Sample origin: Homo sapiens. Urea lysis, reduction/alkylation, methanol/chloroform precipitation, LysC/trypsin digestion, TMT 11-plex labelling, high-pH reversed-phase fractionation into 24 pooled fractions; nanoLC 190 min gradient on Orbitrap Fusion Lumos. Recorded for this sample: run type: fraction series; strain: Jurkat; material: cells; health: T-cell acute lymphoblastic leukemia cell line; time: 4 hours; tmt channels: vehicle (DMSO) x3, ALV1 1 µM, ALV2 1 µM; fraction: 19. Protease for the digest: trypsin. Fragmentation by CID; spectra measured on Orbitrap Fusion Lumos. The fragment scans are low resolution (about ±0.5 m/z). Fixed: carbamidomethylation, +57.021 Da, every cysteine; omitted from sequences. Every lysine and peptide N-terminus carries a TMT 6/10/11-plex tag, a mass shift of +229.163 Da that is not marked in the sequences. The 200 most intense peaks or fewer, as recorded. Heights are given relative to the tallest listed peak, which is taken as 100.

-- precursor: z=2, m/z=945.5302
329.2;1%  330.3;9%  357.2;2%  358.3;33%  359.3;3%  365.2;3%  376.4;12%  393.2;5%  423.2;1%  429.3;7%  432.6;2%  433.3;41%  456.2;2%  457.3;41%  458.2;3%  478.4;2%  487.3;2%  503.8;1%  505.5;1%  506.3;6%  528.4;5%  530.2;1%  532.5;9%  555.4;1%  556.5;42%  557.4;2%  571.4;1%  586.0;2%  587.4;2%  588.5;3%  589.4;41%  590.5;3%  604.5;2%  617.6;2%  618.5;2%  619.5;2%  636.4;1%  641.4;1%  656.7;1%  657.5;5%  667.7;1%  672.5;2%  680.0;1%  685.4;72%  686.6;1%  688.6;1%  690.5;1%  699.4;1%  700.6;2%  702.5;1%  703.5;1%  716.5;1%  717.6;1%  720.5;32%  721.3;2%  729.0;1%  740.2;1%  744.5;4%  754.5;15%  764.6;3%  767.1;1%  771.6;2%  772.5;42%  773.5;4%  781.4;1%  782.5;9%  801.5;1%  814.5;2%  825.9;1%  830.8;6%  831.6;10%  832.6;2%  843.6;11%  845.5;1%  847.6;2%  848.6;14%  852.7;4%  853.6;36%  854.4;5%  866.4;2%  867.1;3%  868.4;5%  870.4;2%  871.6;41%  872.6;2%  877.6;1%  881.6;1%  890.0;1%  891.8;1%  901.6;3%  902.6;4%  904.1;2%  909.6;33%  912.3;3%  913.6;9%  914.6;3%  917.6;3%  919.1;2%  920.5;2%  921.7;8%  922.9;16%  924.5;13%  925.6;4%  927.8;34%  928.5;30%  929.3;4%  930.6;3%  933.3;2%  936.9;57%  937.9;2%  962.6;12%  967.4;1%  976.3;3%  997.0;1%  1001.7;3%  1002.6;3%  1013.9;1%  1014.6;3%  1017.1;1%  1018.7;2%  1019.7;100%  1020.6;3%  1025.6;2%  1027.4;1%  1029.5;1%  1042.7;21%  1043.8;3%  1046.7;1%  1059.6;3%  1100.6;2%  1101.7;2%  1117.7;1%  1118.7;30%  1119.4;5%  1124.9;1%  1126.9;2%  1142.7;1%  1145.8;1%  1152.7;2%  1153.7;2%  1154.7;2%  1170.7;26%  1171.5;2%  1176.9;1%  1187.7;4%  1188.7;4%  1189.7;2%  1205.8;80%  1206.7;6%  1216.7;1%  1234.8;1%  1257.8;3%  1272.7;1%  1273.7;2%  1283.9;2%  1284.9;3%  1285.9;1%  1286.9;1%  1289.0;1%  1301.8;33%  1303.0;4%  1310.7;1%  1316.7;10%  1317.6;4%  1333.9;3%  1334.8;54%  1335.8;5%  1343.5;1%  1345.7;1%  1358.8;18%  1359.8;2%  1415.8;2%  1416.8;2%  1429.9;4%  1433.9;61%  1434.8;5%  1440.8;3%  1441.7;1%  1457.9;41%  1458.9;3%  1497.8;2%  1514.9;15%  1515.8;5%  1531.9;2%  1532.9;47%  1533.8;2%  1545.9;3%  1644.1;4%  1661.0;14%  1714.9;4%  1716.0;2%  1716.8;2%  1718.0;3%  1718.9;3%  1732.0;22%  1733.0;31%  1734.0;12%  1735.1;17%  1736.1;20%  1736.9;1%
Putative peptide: QVVESVGNQMGVGK (firm)
Mods: only the fixed ones; Precursor mass error: +0.6 ppm; Explained intensity: 71%; Bonds covered: 13 of 13; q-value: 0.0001; Organism: Homo sapiens; Precursor neutral mass: 1889.046 Da; Order not shown by the fragments: none
Interpreted peaks: {"330.3": "a1", "358.3": "b1", "376.4": "y1", "429.3": "a2", "433.3": "y2", "457.3": "b2", "458.2": "b2 13C", "528.4": "a3", "532.5": "y3", "556.5": "b3", "557.4": "b3 13C", "589.4": "y4", "590.5": "y4 13C", "657.5": "a4", "685.4": "b4", "686.6": "b4 13C", "720.5": "y5", "721.3": "y5 13C", "744.5": "a5", "754.5": "b5-H2O", "772.5": "b5", "773.5": "b5 13C", "831.6": "y6-NH3", "832.6": "y6-NH3 13C", "843.6": "a6", "848.6": "y6", "853.6": "b6-H2O", "854.4": "b6-H2O 13C", "871.6": "b6", "872.6": "b6 13C", "928.5": "b7", "936.9": "precursor-H2O++", "962.6": "y7", "1019.7": "y8", "1020.6": "y8 13C", "1042.7": "b8", "1043.8": "b8 13C", "1101.7": "y9-NH3", "1118.7": "y9", "1152.7": "b9-H2O", "1170.7": "b9", "1187.7": "y10-H2O", "1205.8": "y10", "1206.7": "y10 13C", "1273.7": "a10", "1301.8": "b10", "1303.0": "b10 13C", "1316.7": "y11-H2O", "1317.6": "y11-H2O 13C", "1334.8": "y11", "1335.8": "y11 13C", "1358.8": "b11", "1359.8": "b11 13C", "1416.8": "y12-NH3", "1433.9": "y12", "1434.8": "y12 13C", "1440.8": "b12-NH3", "1441.7": "b12-NH3 13C", "1457.9": "b12", "1458.9": "b12 13C", "1497.8": "b13-NH3", "1514.9": "b13 or y13-H2O", "1532.9": "y13", "1533.8": "y13 13C"}